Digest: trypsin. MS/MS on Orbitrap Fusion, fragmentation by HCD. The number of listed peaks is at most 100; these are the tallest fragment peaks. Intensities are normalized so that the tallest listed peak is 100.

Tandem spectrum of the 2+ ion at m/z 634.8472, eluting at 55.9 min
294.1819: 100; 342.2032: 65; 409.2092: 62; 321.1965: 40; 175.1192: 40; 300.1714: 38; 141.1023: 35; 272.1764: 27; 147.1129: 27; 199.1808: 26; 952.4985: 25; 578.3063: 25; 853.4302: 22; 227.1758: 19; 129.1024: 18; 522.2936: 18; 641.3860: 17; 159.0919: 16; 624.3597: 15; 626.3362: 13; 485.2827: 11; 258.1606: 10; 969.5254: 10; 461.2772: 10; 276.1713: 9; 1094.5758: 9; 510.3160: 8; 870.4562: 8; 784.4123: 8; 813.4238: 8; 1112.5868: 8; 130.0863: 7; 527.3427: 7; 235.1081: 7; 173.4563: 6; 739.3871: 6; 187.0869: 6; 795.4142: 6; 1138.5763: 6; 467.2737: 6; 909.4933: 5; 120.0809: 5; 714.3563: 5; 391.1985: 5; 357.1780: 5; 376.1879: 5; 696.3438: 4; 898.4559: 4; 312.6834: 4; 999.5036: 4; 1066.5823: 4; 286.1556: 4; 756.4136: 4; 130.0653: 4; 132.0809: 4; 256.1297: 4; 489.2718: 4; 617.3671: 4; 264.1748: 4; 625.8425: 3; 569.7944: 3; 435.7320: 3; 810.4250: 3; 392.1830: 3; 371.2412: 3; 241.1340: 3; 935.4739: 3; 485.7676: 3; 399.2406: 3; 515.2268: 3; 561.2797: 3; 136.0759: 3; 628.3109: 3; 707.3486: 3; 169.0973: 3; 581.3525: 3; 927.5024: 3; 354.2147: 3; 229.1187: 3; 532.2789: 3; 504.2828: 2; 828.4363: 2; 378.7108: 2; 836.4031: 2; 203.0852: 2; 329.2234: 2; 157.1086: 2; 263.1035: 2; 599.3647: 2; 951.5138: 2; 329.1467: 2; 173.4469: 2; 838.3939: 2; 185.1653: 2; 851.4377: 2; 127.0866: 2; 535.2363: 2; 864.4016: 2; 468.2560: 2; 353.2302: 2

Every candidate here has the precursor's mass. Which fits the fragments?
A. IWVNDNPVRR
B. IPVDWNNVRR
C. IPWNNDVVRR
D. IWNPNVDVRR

Pick A, IWVNDNPVRR. Matches (b and y ions) = 14 for A, 3 for B, 3 for C and 5 for D.

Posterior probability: 99%
Interpreted peaks: y1-H2O = 157.1086 | W immonium = 159.0919 | y1 = 175.1192 | a2 = 272.1764 | b2 = 300.1714 | y5-NH3 2+ = 312.6834 | y5 2+ = 321.1965 | int VND = 329.1467 | int PVR = 353.2302 | a3 = 371.2412 | y6 2+ = 378.7108 | b3 = 399.2406 | y7 2+ = 435.7320 | int NPVR = 467.2737 | y4-NH3 = 510.3160 | int WVND = 515.2268 | y4 = 527.3427 | y9-NH3 2+ = 569.7944 | y9 2+ = 578.3063 | y5-NH3 = 624.3597 | p-H2O 2+ = 625.8425 | p-NH3 2+ = 626.3362 | b5 = 628.3109 | y5 = 641.3860 | y6-NH3 = 739.3871 | y6 = 756.4136 | y7-NH3 = 853.4302 | y7 = 870.4562 | y8-H2O = 951.5138 | y8-NH3 = 952.4985 | y8 = 969.5254 | a9 = 1066.5823 | b9 = 1094.5758 | y9-NH3 = 1138.5763